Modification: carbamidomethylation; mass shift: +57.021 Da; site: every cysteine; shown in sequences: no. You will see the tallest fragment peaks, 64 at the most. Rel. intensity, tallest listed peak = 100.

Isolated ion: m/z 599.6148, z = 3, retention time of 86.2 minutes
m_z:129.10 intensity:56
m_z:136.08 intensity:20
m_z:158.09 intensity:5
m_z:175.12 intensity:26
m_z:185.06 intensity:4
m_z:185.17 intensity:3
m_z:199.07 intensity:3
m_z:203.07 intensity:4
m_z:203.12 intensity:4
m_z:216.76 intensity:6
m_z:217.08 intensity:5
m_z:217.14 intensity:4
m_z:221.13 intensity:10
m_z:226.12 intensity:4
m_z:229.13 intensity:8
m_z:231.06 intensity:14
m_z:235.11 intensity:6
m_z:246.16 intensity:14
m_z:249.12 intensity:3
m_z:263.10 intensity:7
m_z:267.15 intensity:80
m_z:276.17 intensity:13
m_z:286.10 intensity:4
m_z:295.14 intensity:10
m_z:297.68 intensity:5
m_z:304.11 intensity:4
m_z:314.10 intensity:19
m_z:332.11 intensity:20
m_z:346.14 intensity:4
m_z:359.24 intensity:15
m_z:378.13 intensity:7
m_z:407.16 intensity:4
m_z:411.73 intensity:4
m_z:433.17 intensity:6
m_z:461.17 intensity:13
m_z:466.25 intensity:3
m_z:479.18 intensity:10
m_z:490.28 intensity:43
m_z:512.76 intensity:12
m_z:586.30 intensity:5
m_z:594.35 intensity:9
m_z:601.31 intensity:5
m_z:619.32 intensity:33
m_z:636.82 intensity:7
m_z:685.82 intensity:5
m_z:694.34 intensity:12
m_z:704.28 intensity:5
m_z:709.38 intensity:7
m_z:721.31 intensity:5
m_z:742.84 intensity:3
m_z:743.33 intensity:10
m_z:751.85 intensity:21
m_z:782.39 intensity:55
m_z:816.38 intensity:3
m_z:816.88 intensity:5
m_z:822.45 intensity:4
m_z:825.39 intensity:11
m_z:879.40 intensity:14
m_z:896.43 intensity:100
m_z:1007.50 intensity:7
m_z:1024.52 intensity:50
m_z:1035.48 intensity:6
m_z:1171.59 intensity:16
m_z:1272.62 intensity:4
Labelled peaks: {"immonium Y": 136.08, "y1-NH3": 158.09, "y1": 175.12, "DD-CO internal": 203.07, "TF-CO internal": 221.13, "y2-NH3": 229.13, "DD internal": 231.06, "FD-CO internal": 235.11, "y2": 246.16, "TF internal": 249.12, "FD internal": 263.10, "a2": 267.15, "FK internal": 276.17, "b2": 295.14, "DDT-H2O internal": 314.10, "DDT internal": 332.11, "y3": 359.24, "FDD internal": 378.13, "NYE internal": 407.16, "FDDT internal": 479.18, "y4": 490.28, "y8++": 512.76, "y9++": 586.30, "y5-H2O": 601.31, "y5": 619.32, "y10++": 636.82, "y11-NH3++": 685.82, "y11++": 694.34, "y12-H2O++": 742.84, "y12-NH3++": 743.33, "y12++": 751.85, "y6": 782.39, "y13-H2O++": 816.38, "y13-H2O++ 13C": 816.88, "y13++": 825.39, "y7-NH3": 879.40, "y7": 896.43, "y8-NH3": 1007.50, "y8": 1024.52, "y9": 1171.59}
Best hit: FFDDTFKNYEMIAR (confidence 99%)
Modified residues: none
Monoisotopic mass: 1795.8240 Da
Error: -0.8 ppm
Bond coverage: 13 of 13
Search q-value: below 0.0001
Protein match: histidine kinase (IGS65_002630, A0AAX1K4U5)
Residues: 292-305
Protein's organism: Streptococcus mutans

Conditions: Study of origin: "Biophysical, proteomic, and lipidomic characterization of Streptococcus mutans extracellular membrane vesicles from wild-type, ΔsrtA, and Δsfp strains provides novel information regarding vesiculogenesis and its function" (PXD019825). The analysed material came from Streptococcus mutans serotype C. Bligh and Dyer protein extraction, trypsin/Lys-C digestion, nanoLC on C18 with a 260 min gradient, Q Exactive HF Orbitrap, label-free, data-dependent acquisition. Sample details: material: cytoplasmic membrane; medium: Terleckyj defined medium; genotype: wild type. Digestion enzyme: trypsin. Which instrument? Q Exactive HF.